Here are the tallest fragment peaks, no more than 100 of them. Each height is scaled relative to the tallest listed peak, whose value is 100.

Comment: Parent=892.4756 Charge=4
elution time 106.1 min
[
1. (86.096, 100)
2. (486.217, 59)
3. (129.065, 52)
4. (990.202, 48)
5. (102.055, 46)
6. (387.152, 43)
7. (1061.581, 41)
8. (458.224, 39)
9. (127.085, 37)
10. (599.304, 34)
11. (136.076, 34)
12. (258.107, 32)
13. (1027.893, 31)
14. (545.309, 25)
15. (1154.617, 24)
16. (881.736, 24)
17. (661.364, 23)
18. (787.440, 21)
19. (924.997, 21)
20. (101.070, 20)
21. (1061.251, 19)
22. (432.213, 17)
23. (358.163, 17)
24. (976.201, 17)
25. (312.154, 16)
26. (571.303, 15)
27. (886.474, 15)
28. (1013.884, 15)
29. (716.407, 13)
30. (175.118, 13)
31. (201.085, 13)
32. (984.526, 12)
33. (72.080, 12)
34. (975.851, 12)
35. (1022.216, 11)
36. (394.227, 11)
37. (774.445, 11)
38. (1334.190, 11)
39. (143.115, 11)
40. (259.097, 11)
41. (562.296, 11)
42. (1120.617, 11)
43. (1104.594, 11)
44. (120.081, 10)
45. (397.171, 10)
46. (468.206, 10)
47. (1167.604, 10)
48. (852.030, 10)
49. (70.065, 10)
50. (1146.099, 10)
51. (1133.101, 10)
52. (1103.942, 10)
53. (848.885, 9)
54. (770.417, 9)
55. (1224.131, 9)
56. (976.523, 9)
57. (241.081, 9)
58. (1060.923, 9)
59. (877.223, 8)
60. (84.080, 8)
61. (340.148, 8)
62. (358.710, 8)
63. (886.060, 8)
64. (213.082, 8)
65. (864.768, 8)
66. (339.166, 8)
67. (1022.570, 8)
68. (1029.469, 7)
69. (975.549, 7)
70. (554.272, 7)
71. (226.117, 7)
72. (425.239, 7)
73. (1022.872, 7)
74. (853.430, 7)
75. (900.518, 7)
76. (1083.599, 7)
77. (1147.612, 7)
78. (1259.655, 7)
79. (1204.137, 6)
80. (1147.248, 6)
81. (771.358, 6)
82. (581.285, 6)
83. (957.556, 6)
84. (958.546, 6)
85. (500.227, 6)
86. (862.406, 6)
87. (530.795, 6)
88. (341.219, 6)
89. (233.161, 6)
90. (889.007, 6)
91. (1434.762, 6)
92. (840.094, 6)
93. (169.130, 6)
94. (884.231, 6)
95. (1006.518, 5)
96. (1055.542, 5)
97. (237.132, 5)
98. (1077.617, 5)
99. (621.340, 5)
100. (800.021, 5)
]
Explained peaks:
m/z 70.065: immonium P
m/z 72.080: immonium V
m/z 86.096: immonium L/I
m/z 101.070: a2
m/z 102.055: immonium E
m/z 129.065: b2
m/z 136.076: immonium Y
m/z 175.118: y1
m/z 258.107: b3
m/z 312.154: int. PVD
m/z 340.148: int. EEV-H2O
m/z 358.163: int. EEV
m/z 358.710: y5++
m/z 387.152: b4
m/z 394.227: y6++
m/z 425.239: int. IPVD
m/z 432.213: y3
m/z 458.224: a5
m/z 468.206: b5-H2O
m/z 486.217: b5
m/z 545.309: y4
m/z 562.296: int. PVDIH
m/z 581.285: b6-H2O
m/z 599.304: b6
m/z 621.340: b12-H2O++
m/z 661.364: int. PVDIHV
m/z 716.407: y5
m/z 770.417: y6-NH3
m/z 787.440: y6
m/z 886.474: y23+++
m/z 900.518: y7
m/z 957.556: y8
m/z 990.202: y26+++
m/z 1027.893: y27+++
m/z 1060.923: y28+++
m/z 1061.251: y28+++ 13C
m/z 1061.581: y28+++ 13C2
m/z 1103.942: y29+++
m/z 1120.617: y9
m/z 1146.099: y20-NH3++
m/z 1154.617: y20++
m/z 1167.604: b22++
m/z 1204.137: y21++
m/z 1224.131: b23++
m/z 1259.655: b12
m/z 1334.190: b25++
ID: GAEEVIPVDIHVPGC(cam)PPRPEALIYGIAK(carb)LQER (prob. 0.90)
PTMs: carbamidomethylation on C15 and carbamylation on K28
Elemental formula: C159H256N44O47S
Theoretical neutral mass: 3565.8715 Da
Bond coverage: 17 of 31
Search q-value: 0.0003
Species: Haloferax mediterranei
Observed mass: 3565.873 Da

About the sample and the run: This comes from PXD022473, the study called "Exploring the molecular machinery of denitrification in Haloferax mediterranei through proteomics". The sample is from Haloferax mediterranei ATCC 33500. Experimental condition: strain: R-4 (ATCC 33500); material: membrane fraction (detergent micelles); genotype: wild type; treatment: anaerobic with 50 mM nitrate (denitrifying); time: 6 days anaerobic incubation; medium: 20% salt water with 0.5% yeast extract; extract: Triton X-100 solubilised membrane proteins; method: reversed-phase peptide LC, positive ESI QTOF, Auto MS/MS. Protease for the digest: trypsin. Precursor fragmentation: CID.